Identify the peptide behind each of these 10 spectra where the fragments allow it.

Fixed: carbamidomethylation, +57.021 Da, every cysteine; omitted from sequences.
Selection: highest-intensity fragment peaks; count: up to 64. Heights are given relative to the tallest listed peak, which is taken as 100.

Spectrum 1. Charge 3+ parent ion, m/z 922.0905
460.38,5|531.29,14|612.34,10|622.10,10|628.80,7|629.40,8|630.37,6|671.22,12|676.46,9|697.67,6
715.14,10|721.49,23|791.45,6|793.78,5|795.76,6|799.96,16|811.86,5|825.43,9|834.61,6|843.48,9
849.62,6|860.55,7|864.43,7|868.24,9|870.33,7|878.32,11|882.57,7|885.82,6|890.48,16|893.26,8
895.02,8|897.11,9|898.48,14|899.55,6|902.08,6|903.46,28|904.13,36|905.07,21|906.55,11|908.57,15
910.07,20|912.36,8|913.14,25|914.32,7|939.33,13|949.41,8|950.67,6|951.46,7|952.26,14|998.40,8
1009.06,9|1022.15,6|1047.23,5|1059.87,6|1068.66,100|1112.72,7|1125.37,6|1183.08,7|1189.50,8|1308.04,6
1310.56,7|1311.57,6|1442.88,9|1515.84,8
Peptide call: unidentified
Neutral mass: 2763.250 Da

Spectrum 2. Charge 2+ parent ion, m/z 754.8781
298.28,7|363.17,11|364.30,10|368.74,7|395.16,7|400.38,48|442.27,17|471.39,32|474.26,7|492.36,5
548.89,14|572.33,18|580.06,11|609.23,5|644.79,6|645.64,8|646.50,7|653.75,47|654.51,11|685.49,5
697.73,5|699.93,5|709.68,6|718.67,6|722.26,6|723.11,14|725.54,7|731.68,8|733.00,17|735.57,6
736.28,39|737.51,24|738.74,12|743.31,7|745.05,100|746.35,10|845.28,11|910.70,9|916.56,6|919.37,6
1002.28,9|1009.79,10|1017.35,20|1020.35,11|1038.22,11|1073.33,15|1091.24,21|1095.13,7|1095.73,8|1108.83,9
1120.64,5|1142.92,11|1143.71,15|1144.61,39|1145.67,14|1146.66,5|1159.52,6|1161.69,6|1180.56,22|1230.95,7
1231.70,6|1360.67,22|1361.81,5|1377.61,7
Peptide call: ATGVYTASWTAPQR - 0.98
Neutral mass: 1507.742 Da
Assignments: 400.38 = y3+, 471.39 = y4+, 572.33 = y5+, 845.28 = y7+, 916.56 = y8+, 1017.35 = y9+, 1180.56 = y10+, 492.36 = b5+, 474.26 = b5-H2O+, 919.37 = b9-H2O+, 1020.35 = b10-H2O+

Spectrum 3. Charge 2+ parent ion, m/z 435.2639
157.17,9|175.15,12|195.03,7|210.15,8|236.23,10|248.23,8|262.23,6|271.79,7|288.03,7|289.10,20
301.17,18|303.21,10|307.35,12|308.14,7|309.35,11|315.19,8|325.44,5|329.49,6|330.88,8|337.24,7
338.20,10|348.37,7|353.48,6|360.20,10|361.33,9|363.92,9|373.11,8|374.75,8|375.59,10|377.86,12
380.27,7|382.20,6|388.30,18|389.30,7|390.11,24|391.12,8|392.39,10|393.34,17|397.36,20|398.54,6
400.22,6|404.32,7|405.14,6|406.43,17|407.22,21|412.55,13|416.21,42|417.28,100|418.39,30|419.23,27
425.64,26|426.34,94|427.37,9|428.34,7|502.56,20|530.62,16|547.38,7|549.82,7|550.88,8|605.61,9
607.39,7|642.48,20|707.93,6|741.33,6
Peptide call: unassigned
Neutral mass: 868.513 Da

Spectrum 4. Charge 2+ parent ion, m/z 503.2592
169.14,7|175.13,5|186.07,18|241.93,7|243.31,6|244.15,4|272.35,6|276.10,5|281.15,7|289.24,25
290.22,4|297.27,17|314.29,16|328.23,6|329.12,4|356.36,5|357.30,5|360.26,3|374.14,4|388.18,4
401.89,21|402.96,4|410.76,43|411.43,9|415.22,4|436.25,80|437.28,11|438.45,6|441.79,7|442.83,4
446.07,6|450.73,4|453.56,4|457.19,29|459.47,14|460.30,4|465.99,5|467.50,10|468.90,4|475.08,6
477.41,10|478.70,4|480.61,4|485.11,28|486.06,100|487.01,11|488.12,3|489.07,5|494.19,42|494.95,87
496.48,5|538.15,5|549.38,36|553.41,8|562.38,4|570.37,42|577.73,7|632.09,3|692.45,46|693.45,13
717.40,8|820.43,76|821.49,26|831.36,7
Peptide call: no peptide assigned
Neutral mass: 1004.504 Da

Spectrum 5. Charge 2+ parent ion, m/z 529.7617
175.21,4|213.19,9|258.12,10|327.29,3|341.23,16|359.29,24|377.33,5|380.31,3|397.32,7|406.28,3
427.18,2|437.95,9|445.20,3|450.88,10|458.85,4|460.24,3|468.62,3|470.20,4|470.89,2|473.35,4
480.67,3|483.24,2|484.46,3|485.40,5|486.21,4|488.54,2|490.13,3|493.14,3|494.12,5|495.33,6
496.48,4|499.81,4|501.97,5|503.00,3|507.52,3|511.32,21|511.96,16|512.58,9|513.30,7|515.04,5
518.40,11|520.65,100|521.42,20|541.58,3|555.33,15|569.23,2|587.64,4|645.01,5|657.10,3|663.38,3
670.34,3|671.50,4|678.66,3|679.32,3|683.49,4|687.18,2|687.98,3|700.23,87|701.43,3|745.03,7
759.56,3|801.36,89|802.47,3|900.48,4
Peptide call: no reliable match
Neutral mass: 1057.509 Da

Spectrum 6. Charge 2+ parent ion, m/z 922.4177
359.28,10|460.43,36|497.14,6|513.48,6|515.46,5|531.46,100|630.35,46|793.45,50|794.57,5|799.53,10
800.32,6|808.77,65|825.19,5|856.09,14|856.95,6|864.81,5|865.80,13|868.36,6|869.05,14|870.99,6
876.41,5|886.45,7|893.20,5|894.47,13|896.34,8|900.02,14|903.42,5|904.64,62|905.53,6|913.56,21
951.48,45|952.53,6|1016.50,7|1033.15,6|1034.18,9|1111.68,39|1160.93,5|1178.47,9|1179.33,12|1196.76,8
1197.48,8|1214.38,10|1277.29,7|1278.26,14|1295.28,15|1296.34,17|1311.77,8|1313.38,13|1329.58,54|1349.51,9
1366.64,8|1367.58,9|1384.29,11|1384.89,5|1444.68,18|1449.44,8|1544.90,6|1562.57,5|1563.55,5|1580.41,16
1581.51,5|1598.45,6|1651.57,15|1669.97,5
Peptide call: no peptide assigned
Neutral mass: 1842.821 Da

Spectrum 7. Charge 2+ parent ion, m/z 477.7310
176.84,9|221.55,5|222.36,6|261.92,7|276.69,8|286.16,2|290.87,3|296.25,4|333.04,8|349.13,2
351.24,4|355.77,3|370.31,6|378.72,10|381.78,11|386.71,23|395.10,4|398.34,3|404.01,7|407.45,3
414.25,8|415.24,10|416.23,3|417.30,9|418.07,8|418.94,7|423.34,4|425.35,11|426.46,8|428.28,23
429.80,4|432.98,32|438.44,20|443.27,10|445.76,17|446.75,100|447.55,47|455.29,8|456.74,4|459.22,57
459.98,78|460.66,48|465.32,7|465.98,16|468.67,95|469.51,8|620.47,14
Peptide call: unassigned
Neutral mass: 953.447 Da

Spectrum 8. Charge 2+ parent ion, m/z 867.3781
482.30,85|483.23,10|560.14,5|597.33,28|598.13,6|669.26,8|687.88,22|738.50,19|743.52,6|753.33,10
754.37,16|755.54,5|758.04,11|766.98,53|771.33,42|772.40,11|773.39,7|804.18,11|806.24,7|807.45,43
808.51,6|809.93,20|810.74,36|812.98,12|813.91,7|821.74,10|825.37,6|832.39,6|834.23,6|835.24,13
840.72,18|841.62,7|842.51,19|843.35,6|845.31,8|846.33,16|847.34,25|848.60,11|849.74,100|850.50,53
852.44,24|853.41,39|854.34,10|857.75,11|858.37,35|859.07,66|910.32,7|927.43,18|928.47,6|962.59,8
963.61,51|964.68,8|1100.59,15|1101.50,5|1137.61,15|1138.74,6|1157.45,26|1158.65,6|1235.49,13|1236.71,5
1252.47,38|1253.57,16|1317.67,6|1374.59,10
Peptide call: none found
Neutral mass: 1732.742 Da

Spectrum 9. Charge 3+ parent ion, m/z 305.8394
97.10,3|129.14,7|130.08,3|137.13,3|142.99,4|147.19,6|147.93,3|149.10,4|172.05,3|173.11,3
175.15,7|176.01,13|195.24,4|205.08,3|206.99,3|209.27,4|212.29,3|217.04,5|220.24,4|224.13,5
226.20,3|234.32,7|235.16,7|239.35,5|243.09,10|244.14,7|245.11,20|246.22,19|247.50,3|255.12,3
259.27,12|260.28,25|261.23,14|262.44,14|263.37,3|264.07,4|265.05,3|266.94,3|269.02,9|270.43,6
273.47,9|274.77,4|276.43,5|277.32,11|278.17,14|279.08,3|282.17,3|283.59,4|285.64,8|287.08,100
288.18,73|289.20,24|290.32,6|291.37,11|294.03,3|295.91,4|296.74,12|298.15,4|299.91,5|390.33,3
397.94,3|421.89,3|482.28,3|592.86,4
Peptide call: none found
Neutral mass: 914.496 Da

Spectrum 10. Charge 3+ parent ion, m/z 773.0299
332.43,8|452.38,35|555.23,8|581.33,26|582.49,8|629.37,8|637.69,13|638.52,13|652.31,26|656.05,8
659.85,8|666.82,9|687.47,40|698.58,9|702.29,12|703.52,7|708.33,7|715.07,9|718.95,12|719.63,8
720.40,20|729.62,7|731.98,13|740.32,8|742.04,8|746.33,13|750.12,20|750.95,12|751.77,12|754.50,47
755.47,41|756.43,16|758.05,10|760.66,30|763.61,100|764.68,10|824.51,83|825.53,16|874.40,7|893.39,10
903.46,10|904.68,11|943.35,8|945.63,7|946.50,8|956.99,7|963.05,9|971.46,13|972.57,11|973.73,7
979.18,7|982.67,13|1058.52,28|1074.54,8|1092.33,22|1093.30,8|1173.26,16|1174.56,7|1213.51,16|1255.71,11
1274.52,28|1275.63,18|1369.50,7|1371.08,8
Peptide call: none found
Neutral mass: 2316.068 Da

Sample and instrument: Sample species: Verticillium longisporum. Sample conditions: strain: Vl43; material: culture supernatant (exoproteome); medium: simulated xylem medium; time: 4 days in test medium after 4 days pre-culture. Enzymatic digestion was performed using trypsin. Instrument = LTQ Orbitrap Velos; fragmentation = CID. Fragment masses are of low resolution, good to about 0.5 m/z.